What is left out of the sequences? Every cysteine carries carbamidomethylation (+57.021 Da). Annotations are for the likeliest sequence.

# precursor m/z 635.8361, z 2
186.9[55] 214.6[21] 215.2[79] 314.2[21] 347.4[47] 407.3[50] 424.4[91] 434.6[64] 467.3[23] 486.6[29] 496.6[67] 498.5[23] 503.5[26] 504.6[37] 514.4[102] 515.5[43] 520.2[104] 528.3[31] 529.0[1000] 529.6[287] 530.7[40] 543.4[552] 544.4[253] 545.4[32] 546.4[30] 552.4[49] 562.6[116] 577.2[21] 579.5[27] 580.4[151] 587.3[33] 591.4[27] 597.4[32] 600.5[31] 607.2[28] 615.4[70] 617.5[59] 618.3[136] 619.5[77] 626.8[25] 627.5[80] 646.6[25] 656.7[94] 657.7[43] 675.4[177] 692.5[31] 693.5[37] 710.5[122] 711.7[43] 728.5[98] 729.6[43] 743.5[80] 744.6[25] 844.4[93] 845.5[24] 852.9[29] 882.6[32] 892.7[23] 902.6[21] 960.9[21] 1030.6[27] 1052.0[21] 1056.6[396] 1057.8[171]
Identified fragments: 529.0 -> y10(2+); 543.4 -> y5; 1056.6 -> y10; 544.4 -> y5 isotope; 1057.8 -> y10 isotope; 710.5 -> b7-H2O; 728.5 -> b7; 844.4 -> y8; 743.5 -> y7; 215.2 -> b2; 615.4 -> b6; 729.6 -> b7 isotope; 587.3 -> a6; 597.4 -> b6-H2O; 528.3 -> b5; 744.6 -> y7 isotope; 845.5 -> y8 isotope
ID: TLPDTSLPVGDR
Confidence in the match: high
Calculated mass: 1269.6565 Da | Precursor mass error: +0.9 ppm | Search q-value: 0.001 | Protein: NlpC/P60 domain-containing protein (SLIV_14975, A0ABM5R148) | Protein positions: 133-144 | Organism: Streptomyces lividans | Measured neutral mass: 1269.658 Da | Residues the ladder does not order: T1-L2, P3-D4, P8-R12

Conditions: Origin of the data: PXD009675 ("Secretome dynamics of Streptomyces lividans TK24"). Source species: Streptomyces lividans TK24. The sample: strain: TK24; material: culture supernatant (secretome); medium: minimal medium; time: late-log exponential phase; method: in-solution digestion. Enzyme: trypsin. Fragmented by CID. Fragments were measured at unit resolution, so match them within 0.5 m/z.